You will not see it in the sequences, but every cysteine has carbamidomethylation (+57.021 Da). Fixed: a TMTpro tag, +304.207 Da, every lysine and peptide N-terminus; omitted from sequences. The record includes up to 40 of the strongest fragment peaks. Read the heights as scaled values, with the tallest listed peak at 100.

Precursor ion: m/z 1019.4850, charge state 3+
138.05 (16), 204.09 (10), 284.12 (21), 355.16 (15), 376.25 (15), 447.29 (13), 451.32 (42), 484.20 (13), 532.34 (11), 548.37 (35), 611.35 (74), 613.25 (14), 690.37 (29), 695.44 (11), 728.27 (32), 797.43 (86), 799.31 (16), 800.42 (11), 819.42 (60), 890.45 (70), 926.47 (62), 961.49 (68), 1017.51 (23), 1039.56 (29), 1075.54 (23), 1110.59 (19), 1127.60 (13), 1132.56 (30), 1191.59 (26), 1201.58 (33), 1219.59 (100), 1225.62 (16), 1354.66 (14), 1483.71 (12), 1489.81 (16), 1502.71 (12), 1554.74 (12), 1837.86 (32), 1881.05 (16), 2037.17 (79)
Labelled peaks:
ion	m/z
y1+ +K	451.32
y2+ +C	611.35
y3+ +W	797.43
y4+ +E	926.47
y5+ +L	1039.56
y6+ +A	1110.59
y7+ +D	1225.62
y8+ +E	1354.66
y9+ +E	1483.71
y10+ +A	1554.74
y13+ +PGE	1837.86
b1+ +A	376.25
b2+ +A	447.29
b5+ +GGE	690.37
b6+ +E	819.42
b7+ +A	890.45
b8+ +A	961.49
b10+ +GG	1075.54
b11+ +G	1132.56
b12+ +S	1219.59
b15+ +PGE	1502.71
b12-H2O+	1201.58
a12+	1191.59
internal PGE	284.12
internal PGEA	355.16
internal PGEAE	484.20
internal PGEAEE	613.25
Best match: AAGGEEAAGGGSPGEAEEDALEWCK (very strong, 99%)
Modified residues: only the fixed ones
Elemental formula: C116[13C]14H200N30[15N]4O48S
Calculated monoisotopic mass: 3055.4326 Da
Matched intensity: 76%
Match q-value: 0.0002
Stretches of unproven order: G3-E5, P13-E15

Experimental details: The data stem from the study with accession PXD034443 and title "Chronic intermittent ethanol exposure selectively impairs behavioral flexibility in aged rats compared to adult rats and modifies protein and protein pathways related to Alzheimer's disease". This one is from Rattus norvegicus. Recorded for this sample: material: hippocampus; time: young adult (8 weeks old at start); tmt mix: ethanol gavage and water gavage rats; fraction: 7. Protease for the digest: trypsin. The instrument in this experiment was Q Exactive HF.